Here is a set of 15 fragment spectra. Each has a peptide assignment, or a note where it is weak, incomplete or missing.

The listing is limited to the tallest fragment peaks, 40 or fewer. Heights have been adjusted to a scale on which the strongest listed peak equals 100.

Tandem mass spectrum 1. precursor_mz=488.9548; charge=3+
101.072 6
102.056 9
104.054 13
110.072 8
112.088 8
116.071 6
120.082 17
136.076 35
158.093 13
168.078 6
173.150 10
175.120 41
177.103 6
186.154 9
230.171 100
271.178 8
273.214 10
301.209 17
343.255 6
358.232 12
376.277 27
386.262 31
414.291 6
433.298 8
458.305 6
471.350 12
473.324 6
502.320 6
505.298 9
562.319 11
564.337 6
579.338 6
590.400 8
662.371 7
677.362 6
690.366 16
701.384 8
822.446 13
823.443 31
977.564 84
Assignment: no reliable match

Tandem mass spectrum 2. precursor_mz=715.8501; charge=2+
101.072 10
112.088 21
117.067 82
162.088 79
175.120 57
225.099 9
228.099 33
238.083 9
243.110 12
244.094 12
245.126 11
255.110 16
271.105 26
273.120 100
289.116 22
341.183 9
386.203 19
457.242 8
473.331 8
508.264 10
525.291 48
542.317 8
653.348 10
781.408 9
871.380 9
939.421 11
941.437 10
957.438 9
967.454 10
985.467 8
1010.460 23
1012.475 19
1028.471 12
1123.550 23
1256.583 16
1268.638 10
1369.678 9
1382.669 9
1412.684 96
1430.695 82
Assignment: no reliable match

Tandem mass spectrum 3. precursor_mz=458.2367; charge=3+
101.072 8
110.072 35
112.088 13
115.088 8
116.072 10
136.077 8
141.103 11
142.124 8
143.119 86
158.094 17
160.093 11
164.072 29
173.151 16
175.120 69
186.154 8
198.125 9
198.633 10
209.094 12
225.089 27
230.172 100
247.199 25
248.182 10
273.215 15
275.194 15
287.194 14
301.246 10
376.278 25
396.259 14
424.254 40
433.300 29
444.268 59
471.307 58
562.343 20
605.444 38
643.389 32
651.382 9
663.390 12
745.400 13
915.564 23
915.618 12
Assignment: no reliable match

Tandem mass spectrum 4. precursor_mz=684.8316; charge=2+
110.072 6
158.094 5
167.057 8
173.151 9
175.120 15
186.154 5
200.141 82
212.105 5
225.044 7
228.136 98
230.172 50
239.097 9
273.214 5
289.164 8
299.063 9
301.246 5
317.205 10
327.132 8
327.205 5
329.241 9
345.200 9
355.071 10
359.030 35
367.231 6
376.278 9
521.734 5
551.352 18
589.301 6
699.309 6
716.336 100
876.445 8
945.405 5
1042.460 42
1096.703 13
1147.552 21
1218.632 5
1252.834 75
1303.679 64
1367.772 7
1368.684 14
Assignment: no confident match

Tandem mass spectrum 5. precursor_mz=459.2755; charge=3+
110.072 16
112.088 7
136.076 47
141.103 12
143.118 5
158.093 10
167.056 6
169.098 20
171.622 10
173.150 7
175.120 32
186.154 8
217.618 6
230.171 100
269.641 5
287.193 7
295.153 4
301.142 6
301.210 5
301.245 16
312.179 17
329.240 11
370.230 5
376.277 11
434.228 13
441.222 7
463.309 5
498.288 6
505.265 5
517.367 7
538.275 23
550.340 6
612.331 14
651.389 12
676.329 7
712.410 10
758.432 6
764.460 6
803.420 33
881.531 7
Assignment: not identified

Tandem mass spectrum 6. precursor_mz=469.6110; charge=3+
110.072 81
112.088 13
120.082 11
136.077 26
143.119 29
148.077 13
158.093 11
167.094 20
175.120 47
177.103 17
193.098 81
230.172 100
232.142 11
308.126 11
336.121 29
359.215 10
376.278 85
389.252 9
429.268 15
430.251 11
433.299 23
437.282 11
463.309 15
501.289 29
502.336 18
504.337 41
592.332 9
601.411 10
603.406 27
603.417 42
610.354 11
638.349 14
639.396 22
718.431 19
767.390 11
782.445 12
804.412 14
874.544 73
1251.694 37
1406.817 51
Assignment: (tmt)-AQYPDAK(tmt)R
Reliability: 80%
Other candidates: none close
Explained peaks: 112.088 -> R-NH3 immonium, 136.077 -> Y immonium, 158.093 -> y1-NH3, 175.120 -> y1, 230.172 -> whole tag, 429.268 -> b2, 592.332 -> b3, 603.417 -> y3, 804.412 -> b5, 1406.817 -> precursor

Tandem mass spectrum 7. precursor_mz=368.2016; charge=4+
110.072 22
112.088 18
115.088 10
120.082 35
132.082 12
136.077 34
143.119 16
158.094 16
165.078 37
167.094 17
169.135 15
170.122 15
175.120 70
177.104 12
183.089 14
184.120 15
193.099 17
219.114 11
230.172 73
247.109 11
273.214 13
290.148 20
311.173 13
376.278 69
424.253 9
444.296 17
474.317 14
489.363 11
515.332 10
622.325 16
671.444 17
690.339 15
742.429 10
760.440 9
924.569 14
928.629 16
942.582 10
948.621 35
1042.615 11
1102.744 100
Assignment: unknown

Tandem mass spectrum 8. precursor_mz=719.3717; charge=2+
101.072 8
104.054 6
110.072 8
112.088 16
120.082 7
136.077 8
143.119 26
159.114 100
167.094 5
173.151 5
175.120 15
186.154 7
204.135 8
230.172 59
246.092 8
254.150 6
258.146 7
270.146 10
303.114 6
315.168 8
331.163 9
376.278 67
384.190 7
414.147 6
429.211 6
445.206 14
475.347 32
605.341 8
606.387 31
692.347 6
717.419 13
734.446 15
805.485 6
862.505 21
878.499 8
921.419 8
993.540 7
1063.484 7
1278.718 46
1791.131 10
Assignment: none found

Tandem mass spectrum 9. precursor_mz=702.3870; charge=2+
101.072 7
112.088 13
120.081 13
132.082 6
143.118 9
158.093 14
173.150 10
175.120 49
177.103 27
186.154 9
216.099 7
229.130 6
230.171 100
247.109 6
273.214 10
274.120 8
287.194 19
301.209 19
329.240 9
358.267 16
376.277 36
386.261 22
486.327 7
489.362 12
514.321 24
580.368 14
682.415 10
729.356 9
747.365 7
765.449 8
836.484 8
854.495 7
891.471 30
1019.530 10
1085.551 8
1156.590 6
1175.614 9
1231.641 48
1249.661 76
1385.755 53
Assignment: no confident match

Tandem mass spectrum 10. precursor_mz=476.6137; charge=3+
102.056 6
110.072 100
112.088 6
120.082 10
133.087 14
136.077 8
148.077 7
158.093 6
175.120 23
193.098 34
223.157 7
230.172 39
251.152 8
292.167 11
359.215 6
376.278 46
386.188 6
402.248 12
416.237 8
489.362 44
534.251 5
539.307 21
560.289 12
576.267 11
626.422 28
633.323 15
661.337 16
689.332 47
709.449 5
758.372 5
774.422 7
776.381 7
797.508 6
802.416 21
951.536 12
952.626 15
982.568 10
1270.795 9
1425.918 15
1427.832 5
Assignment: (tmt)-ESGGELHLK(tmt)
Reliability: 95%
Other candidates: none close
Explained intensity: 58%; Organism: Cupriavidus necator; Stretches of unproven order: S2-G4
Explained peaks: 102.056 -> E immonium, 110.072 -> H immonium, 223.157 -> int. LH-CO, 230.172 -> whole tag, 251.152 -> int. LH, 359.215 -> b1, 376.278 -> y1, 489.362 -> y2, 560.289 -> b4, 626.422 -> y3, 661.337 -> a5, 689.332 -> b5, 774.422 -> a6, 802.416 -> b6, 1427.832 -> precursor

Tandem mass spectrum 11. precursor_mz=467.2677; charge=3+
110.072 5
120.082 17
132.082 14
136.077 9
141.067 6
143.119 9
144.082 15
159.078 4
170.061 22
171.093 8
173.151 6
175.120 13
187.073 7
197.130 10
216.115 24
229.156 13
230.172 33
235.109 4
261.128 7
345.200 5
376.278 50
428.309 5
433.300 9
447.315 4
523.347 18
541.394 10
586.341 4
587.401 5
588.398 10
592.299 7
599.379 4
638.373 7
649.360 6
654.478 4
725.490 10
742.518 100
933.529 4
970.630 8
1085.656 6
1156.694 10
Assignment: unknown

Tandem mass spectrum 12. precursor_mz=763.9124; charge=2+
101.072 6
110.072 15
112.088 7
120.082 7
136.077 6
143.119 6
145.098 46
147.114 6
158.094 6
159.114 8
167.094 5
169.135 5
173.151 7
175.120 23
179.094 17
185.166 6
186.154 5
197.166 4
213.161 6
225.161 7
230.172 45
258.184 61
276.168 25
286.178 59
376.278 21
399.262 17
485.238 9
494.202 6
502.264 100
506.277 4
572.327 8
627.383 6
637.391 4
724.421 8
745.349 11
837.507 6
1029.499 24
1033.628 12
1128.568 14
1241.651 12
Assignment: no peptide assigned

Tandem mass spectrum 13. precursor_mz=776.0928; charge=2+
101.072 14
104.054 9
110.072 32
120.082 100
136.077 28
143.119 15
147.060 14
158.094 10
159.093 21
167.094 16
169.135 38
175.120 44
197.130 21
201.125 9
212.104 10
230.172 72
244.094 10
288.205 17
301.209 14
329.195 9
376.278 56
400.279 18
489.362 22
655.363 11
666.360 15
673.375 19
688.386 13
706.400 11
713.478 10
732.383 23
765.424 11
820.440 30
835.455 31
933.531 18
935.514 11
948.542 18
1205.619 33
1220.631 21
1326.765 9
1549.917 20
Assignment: no reliable match

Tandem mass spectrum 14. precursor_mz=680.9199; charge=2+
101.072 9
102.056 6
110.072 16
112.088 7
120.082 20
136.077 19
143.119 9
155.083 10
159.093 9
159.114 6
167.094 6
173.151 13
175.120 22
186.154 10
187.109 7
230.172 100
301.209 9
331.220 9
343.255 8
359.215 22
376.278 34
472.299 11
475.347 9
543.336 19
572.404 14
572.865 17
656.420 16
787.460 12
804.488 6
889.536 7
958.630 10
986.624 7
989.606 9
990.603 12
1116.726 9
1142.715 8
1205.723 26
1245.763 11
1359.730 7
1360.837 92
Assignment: (tmt)-AAVSLWQK(tmt)
Reliability: 40%
Other candidates: (tmt)-IAELVTEK(tmt) - 10%
More than one sequence is compatible with the scan.
Explained peaks (top candidate): 101.072 -> Q immonium, 159.093 -> W immonium, 230.172 -> whole tag, 301.209 -> b1, 376.278 -> y1, 989.606 -> y6, 1360.837 -> precursor

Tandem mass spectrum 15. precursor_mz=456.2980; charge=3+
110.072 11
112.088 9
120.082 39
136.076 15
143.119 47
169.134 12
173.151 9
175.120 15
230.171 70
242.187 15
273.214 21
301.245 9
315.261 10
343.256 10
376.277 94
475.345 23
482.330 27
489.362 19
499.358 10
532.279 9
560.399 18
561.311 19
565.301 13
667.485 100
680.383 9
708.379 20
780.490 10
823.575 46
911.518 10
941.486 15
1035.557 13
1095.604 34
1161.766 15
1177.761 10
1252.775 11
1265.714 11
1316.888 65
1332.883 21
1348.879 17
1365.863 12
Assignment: no reliable match

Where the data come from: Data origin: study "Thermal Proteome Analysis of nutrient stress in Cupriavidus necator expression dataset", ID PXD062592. Origin (species): Cupriavidus necator H16. Enzymatic digestion was performed using trypsin. What were the spectra measured on? Q Exactive. Note that fragments of known charge are reported as if singly charged.